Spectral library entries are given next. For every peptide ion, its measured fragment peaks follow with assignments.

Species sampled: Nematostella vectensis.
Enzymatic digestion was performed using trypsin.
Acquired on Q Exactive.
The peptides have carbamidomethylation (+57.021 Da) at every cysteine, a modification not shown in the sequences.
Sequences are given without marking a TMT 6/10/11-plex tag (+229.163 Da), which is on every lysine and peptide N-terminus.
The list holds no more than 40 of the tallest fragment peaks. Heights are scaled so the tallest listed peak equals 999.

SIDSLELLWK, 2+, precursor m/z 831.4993
230.170, 999 tag ion
545.312, 738 b3
874.469, 731 b6
562.353, 689 y2
376.275, 685 y1
987.553, 618 b7
1504.855, 591
1100.637, 459 b8
317.201, 414 b1
675.437, 360 y3
1117.679, 341 y7
788.522, 279 y4
632.344, 233 b4
917.564, 204 y5
1503.862, 203
745.428, 199 b5
176.159, 193
1643.974, 186
110.071, 172
430.286, 148 b2
1232.708, 144 y8
120.081, 127
159.091, 124 immonium W
402.291, 122 a2
1432.824, 113
289.206, 112 a1
188.159, 111
846.475, 103 a6
959.560, 90 a7
175.118, 86
717.434, 86 a5
1286.715, 80 b9
136.075, 79
1345.793, 77 y9
1030.646, 70 y6
1486.837, 70
202.107, 61
158.136, 53
473.329, 52
447.313, 48
How sure: 99%

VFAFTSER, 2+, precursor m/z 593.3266
1028.513, 999
175.118, 911 y1
230.169, 832 tag ion
547.342, 450 b3
1027.516, 415
857.411, 383 y7
301.242, 346 a1
329.237, 344 b1
694.409, 317 b4
120.081, 274 immonium F
476.305, 209 b2
158.092, 188 y1-17
795.456, 148 b5
110.071, 135
956.480, 131
112.087, 124 immonium R-17
710.343, 122 y6
601.327, 122
176.159, 120
1010.496, 113
116.070, 112
102.055, 102 immonium E
864.477, 100 b6-18
188.159, 94
374.166, 86 y3-17
217.081, 82 SE internal
571.311, 78
269.123, 77
584.319, 77 precursor-18^2+
882.488, 76 b6
287.134, 70 y2-17
639.307, 69 y5
666.414, 65 a4
376.274, 65
219.112, 59 FA internal
475.213, 56 y4-17
115.086, 55
104.053, 52
519.348, 48 a3
492.238, 46 y4
How sure: 99%

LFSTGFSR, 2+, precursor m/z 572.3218
986.501, 999
230.169, 706 tag ion
120.080, 482 immonium F
175.118, 448 y1
985.503, 440
735.419, 420 b5
801.384, 339 y7
343.252, 288 b1
245.123, 205 y2-17
315.258, 202 a1
158.092, 200 y1-17
563.313, 170 precursor-18^2+
914.467, 169
882.488, 157 b6
854.493, 146 a6
968.483, 143
654.317, 132 y6
112.087, 127 immonium R-17
490.320, 127 b2
577.351, 102 b3
176.159, 98
678.399, 89 b4
110.071, 89
188.159, 88
116.070, 74
550.306, 70
255.144, 66
642.378, 66
987.525, 66
115.086, 56
969.510, 47 b7
262.150, 47 y2
567.286, 45 y5
466.238, 45 y4
557.314, 44
717.408, 41 b5-18
392.191, 40 y3-17
376.273, 39
462.326, 39 a2
202.117, 37
How sure: 99%